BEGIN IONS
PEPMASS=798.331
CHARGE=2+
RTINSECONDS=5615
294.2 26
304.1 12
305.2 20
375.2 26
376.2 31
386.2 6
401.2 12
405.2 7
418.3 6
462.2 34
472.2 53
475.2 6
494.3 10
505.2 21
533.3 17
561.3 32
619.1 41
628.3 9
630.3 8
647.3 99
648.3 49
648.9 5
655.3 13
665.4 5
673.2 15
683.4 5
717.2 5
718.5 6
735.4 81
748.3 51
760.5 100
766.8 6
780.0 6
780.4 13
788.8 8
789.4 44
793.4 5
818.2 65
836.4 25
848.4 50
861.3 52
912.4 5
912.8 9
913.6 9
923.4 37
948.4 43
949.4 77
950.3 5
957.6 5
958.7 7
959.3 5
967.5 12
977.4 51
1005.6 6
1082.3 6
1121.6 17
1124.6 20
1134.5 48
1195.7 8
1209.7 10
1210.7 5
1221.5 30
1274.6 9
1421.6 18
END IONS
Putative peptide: C(+39.99)EQAFELSDASAER 70%
Peak labels:
304.1 → y2
375.2 → y3
401.2 → b3
462.2 → y4
472.2 → b4
533.3 → y5
619.1 → b5
630.3 → y6-H2O
717.2 → y7-H2O
735.4 → y7
748.3 → b6
789.4 → precursor-H2O++
848.4 → y8
861.3 → b7
948.4 → b8
959.3 → y9-H2O
977.4 → y9
1124.6 → y10
1134.5 → b10
1195.7 → y11
1221.5 → b11
1274.6 → b12-H2O
1421.6 → b13

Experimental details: Organism of origin: Prymnesium parvum. Sample details: strain: 12B1; material: lyophilized cell pellet; extract: tryptic peptides (urea/SDS lysate). The protease used was trypsin. Peptides were fragmented with CID and the spectra were recorded on Orbitrap Fusion. Fragments were measured at unit resolution, so match them within 0.5 m/z.